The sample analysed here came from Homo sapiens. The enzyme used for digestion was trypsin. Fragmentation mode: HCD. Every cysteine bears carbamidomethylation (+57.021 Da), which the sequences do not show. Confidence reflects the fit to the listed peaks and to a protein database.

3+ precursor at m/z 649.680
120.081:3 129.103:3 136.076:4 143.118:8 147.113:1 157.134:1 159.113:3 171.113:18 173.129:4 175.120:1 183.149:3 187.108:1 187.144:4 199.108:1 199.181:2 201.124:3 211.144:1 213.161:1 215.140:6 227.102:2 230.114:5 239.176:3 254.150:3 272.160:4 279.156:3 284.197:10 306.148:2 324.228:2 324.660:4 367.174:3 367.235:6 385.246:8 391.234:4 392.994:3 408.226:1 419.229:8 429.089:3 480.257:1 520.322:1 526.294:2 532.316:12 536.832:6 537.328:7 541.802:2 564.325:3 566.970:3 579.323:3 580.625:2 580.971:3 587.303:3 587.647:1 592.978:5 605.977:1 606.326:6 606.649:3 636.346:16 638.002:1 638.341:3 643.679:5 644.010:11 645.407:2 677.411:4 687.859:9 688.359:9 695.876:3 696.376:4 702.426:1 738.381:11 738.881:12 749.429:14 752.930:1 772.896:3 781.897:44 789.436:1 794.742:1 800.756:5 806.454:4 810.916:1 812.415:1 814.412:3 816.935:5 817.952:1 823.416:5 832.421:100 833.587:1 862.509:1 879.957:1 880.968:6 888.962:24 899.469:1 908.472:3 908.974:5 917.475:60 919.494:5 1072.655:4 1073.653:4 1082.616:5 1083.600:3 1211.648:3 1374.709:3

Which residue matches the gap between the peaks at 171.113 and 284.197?
That is a gap of 113.084, so it matches leucine or isoleucine (L/I) (residue mass 113.084).

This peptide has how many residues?
16 amino acid residues.

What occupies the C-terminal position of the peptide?
The residue is lysine (K).

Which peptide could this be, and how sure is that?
{"LGITSTYEYLELRFNK": 0.99}

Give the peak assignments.
y1 147.113, y3 408.226, y4 564.325, y5 677.411, y6 806.454, y8(2+) 541.802, y9 1211.648, y9(2+) 606.326, y10 1374.709, y10(2+) 687.859, y11(2+) 738.381, y12(2+) 781.897, y13(2+) 832.421, y14(2+) 888.962, y14(3+) 592.978, y15(2+) 917.475, b2 171.113, b3 284.197, b4 385.246, y1-18 129.103, y12-18(2+) 772.896, y13-18(2+) 823.416, y14-18(2+) 879.957, y15-18(2+) 908.472, b4-18 367.235, a2 143.118, prec-18(3+) 643.679, prec-17(3+) 644.010, int. IT-28 187.144, int. IT 215.140, int. GIT-18 254.150, int. GIT 272.160, Imm-F 120.081, Imm-Y 136.076, y10(2+)+i 688.359, y11(2+)+i 738.881, y15-18(2+)+i 908.974